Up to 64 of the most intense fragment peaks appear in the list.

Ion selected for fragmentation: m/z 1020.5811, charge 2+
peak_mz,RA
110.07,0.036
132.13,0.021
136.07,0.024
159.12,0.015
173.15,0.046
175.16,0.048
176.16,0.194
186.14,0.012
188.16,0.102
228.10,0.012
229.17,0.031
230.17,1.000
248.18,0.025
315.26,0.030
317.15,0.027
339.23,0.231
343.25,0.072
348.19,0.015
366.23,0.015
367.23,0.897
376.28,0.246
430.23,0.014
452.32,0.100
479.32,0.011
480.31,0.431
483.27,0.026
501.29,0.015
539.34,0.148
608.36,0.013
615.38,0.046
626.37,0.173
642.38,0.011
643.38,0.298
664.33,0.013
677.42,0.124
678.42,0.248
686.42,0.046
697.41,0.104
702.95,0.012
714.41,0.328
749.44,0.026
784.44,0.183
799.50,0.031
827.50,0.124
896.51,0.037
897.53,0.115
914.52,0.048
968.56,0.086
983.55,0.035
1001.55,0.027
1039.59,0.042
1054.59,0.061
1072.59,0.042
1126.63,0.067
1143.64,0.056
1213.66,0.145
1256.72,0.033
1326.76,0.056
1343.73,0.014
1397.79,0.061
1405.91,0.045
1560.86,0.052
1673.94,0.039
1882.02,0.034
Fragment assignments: 376.28 = y1 +K[TMT6plex]; 539.34 = y2 +Y; 626.37 = y3 +S; 697.41 = y4 +A; 784.44 = y5 +S; 897.53 = y6 +L; 968.56 = y7 +A; 1039.59 = y8 +A; 1126.63 = y9 +S; 1213.66 = y10 +S; 1326.76 = y11 +I; 1397.79 = y12 +A; 1560.86 = y13 +Y; 1673.94 = y14 +I; 367.23 = b1 +[TMT6plex]-H; 480.31 = b2 +I; 643.38 = b3 +Y; 714.41 = b4 +A; 827.50 = b5 +I; 914.52 = b6 +S; 1001.55 = b7 +S; 1072.59 = b8 +A; 1143.64 = b9 +A; 1256.72 = b10 +L; 608.36 = y3-H2O; 896.51 = b6-H2O; 983.55 = b7-H2O; 1054.59 = b8-H2O; 339.23 = a1; 452.32 = a2; 615.38 = a3; 686.42 = a4; 799.50 = a5; 317.15 = SSAA internal; 348.19 = IYA internal; 110.07 = imm(H); 230.17 = tag ion
ID: [TMT6plex]-HIYAISSAALSASYK[TMT6plex]
ID confidence: almost certain
Competing matches: -
Modifications: a TMT 6/10/11-plex tag on the N-terminus and a TMT 6/10/11-plex tag on K15; Formula: C88[13C]8H152N20[15N]2O26; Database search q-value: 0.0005; Protein match: Apolipoprotein B-100 (APOB, P04114); Protein positions: 1838-1852; Protein's organism: Homo sapiens; Observed mass: 2039.148 Da

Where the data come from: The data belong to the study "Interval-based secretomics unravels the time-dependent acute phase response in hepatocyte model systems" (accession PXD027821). Sample from Homo sapiens. The sample: material: secretome (cell culture supernatant). The peptides result from digestion with trypsin. MS/MS acquired on Q Exactive.